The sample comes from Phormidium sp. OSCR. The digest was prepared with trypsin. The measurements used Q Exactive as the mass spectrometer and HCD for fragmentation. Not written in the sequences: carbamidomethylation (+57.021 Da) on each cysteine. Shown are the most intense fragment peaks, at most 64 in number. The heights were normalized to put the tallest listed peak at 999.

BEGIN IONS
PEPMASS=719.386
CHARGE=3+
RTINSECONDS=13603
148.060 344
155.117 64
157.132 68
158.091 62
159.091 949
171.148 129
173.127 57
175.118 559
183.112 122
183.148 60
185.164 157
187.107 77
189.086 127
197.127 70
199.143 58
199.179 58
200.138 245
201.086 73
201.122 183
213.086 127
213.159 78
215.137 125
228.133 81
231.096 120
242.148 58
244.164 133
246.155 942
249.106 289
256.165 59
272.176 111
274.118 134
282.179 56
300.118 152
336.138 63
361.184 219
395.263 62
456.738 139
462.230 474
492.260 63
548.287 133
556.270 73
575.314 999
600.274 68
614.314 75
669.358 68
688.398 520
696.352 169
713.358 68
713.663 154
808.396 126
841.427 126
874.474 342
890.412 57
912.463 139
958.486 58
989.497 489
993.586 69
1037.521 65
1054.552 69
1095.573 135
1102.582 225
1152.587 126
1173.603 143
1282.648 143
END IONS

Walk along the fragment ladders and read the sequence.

The precursor has m/z 719.386 and charge 3+, which gives a neutral mass of 2155.136 Da.

y ions in order from the C-terminus, measured from water plus a proton (19.018):
y1 175.118: +156.100 = R
y2 246.155: +71.037 = A
y3 361.184: +115.029 = D
y4 462.230: +101.046 = T
y5 575.314: +113.084 = L/I
y6 688.398: +113.084 = L/I
y7 874.474: +186.076 = W
y8 989.497: +115.023 = D
y9 1102.582: +113.085 = L/I
The gap from the last y ion to the whole peptide (MH+) is 1053.56, which corresponds to a gap (residues unknown)

b-ion ladder, read starting at the N-terminus, from a single proton (1.007):
b(n) 614.314: +613.307 = a gap (residues unknown)
b(n) 841.427: +227.113 = a gap that may be L/I + N, or Q + V (this step gives no order)
b(n) 912.463: +71.036 = A
b(n) 1054.552: +142.089 = a mass that would fit A + A
b(n) 1282.648: +228.096 = a gap that may be D + L/I, or E + V, or M + P, or N + N (this step gives no order)

Sequence with mass gaps: {613.307}{227.113}A{142.089}LDWLLTDAR. Any L could be I.

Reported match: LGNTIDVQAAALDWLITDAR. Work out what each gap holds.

613.307 = LGNTID (calculated 613.307)
227.113 = VQ (calculated 227.127)
142.089 = AA (calculated 142.074)
The peptide's calculated mass is 2155.127 Da.

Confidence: 0.99
Assigned peaks: {"158.091": "y1-NH3", "159.091": "imm. W", "175.118": "y1", "197.127": "internal-TI-H2O", "200.138": "internal-VQ-CO", "215.137": "internal-TI", "228.133": "internal-VQ", "246.155": "y2", "256.165": "internal-AAL", "361.184": "y3", "462.230": "y4", "575.314": "y5", "614.314": "b6", "688.398": "y6", "696.352": "b7-NH3", "841.427": "b8", "874.474": "y7", "912.463": "b9", "989.497": "y8", "1037.521": "b11-NH3", "1054.552": "b11", "1102.582": "y9", "1282.648": "b13"}